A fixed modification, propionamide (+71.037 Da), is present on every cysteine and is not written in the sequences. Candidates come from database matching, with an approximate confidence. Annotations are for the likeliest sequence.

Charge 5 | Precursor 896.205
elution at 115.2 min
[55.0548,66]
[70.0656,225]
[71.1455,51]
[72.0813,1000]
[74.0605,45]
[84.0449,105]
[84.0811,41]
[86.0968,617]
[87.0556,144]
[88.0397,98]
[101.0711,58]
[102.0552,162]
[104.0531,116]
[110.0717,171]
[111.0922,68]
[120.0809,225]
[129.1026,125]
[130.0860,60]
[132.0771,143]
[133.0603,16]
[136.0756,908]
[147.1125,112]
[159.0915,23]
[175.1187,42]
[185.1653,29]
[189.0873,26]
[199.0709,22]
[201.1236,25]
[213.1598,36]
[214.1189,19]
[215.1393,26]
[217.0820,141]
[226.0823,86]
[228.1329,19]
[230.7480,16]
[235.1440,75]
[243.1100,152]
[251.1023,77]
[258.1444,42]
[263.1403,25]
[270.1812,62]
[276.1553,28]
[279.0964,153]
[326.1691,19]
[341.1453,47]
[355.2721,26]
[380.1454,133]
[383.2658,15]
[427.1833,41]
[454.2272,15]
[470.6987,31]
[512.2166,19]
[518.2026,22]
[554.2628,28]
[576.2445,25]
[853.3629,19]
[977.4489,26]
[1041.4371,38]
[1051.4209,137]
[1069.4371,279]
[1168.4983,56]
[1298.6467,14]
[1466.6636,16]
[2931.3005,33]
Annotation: 147.1125 y1 +K | 74.0605 y1^2 | 276.1553 y2 +E | 554.2628 y4 +FM | 977.4489 y26^3 | 243.1100 b2 +NQ | 853.3629 b7 | 427.1833 b7^2 | 470.6987 b8^2 +S | 1069.4371 b9 +E | 1168.4983 b10 +V | 129.1026 y1-H2O | 130.0860 y1-NH3 | 258.1444 y2-H2O | 226.0823 b2-NH3 | 576.2445 b5-NH3 | 1051.4209 b9-H2O | 87.0556 a1 | 1041.4371 a9 | 185.1653 int(IV-CO) | 189.0873 int(ES-CO) | 199.0709 int(ES-H2O) | 213.1598 int(IV) | 214.1189 int(NV) | 217.0820 int(ES) | 228.1329 int(NI) | 235.1440 int(VY-CO) | 251.1023 int(YD-CO) | 263.1403 int(VY) | 279.0964 int(YD) | 341.1453 int(PEN) | 380.1454 int(YDT) | 454.2272 int(PENI) | 70.0656 Imm-P | 72.0813 Imm-V | 84.0449 Imm-E-H2O | 84.0811 Imm-K-NH3 | 86.0968 Imm-L/I | 88.0397 Imm-D | 101.0711 Imm-Q | 102.0552 Imm-E | 104.0531 Imm-M | 110.0717 Imm-H | 120.0809 Imm-F | 136.0756 Imm-Y
Rank 1: NQNVHMESEVYDTPENIVHGSGSQLFDHVAECLGDFMEK
Posterior probability: 60%
Measured neutral mass: 4475.989 Da

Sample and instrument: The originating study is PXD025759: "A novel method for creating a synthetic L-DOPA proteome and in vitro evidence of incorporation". Derived from Homo sapiens. The sample: strain: SH-SY5Y; material: cell lysate tryptic digest (pooled, untreated cells); treatment: none (unconverted control digest); dose: none. Cleavage enzyme: trypsin. Instrument | Q Exactive.